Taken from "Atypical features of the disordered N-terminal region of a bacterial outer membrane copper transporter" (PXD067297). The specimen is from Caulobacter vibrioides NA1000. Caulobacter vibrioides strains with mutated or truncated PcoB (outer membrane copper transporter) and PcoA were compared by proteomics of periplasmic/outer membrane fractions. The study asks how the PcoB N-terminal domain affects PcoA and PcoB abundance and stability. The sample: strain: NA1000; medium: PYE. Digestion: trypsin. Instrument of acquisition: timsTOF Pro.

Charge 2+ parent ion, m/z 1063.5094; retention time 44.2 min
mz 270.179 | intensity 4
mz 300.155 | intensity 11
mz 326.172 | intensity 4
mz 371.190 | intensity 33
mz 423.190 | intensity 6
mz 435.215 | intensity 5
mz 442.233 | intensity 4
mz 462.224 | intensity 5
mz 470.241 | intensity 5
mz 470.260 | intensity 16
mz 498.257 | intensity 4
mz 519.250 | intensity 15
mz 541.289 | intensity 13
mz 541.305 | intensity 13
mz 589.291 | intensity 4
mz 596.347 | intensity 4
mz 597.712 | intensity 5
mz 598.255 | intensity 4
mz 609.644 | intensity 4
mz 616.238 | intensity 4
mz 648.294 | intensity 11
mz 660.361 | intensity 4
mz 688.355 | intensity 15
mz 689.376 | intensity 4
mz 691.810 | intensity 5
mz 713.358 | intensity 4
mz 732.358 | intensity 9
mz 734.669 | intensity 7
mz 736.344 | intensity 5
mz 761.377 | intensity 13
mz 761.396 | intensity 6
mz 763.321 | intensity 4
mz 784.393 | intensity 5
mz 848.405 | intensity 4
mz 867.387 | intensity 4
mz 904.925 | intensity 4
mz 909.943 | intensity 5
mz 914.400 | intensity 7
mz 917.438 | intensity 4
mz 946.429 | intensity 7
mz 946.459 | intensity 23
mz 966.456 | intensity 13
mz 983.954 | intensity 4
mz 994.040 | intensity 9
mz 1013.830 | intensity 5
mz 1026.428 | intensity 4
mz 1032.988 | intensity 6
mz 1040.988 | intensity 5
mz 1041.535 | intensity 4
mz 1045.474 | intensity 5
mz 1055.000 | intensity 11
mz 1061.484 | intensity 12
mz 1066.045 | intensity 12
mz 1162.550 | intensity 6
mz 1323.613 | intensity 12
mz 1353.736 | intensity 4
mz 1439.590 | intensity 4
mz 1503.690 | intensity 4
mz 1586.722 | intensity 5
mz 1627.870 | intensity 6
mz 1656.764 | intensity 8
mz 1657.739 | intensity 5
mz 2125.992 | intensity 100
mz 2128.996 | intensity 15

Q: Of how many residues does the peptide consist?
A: 20 residues in total.

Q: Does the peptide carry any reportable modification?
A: Negative.

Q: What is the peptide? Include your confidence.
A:
1. AVEAVAFDYVDGQLEGDTAR | 99%

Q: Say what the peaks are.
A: 519.250 (y5) | 648.294 (y6) | 761.377 (y7) | 946.459 (y9) | 1061.484 (y10) | 1323.613 (y12) | 1656.764 (y15) | 300.155 (b3) | 371.190 (b4) | 470.260 (b5) | 966.456 (b9) | 904.925 (y17-H2O^2+) | 1162.550 (b11-H2O) | 1055.000 (p-NH3^2+) | 2125.992 (p)

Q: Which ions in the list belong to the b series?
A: b3, b4, b5 and b9.

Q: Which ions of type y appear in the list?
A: y5, y6, y7, y9, y10, y12 and y15.